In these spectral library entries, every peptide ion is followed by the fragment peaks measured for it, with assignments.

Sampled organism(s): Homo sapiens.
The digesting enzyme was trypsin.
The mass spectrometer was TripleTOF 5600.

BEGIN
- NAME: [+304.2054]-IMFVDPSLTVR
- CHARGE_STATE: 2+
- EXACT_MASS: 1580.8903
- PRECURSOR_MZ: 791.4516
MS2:
141.100 / 3
143.102 / 6
145.110 / 4
158.094 / 2 y1-NH3
175.119 / 6 y1
201.182 / 7
203.183 / 3
219.189 / 3
304.230 / 6
305.210 / 10
331.155 / 2
358.206 / 2 y3-NH3
375.236 / 2 y3
381.217 / 3
390.298 / 5 a1
418.295 / 33 b1
419.311 / 2
549.337 / 12 b2
550.311 / 1
578.305 / 2
628.389 / 2
654.384 / 7
655.397 / 2
668.417 / 3 a3
670.284 / 1
672.404 / 100 y6
696.344 / 2
696.420 / 7
787.434 / 2 y7
795.484 / 2 b4
886.497 / 3 y8
910.504 / 33 b5
1033.570 / 6 y9
1164.610 / 16 y10
1277.697 / 15
1278.748 / 4
1363.673 / 2
1363.772 / 2
1439.844 / 2
1581.896 / 86 precursor
END
Posterior probability: 99%

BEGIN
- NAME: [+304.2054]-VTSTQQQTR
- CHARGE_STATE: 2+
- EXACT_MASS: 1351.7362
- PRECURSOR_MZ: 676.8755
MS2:
141.097 / 2
143.102 / 3
145.111 / 4
147.108 / 2
149.117 / 1
158.087 / 2
161.114 / 1
175.123 / 2
201.184 / 9
219.193 / 4
240.100 / 1
253.194 / 2
259.147 / 1
287.145 / 1
304.227 / 2
305.211 / 4 whole tag
342.208 / 1
357.224 / 1
376.292 / 3 a1
404.274 / 11 b1
505.315 / 1
532.279 / 1 y4
593.397 / 1
659.369 / 1
659.429 / 1
660.346 / 1 y5
761.386 / 2 y6
848.433 / 3 y7
949.468 / 19 y8
1048.536 / 21
1132.562 / 1
1134.558 / 4
1134.627 / 2
1135.594 / 2
1195.646 / 1
1206.674 / 2
1208.653 / 3
1210.684 / 3
1334.735 / 2
1352.736 / 100 precursor
END
Posterior probability: 99%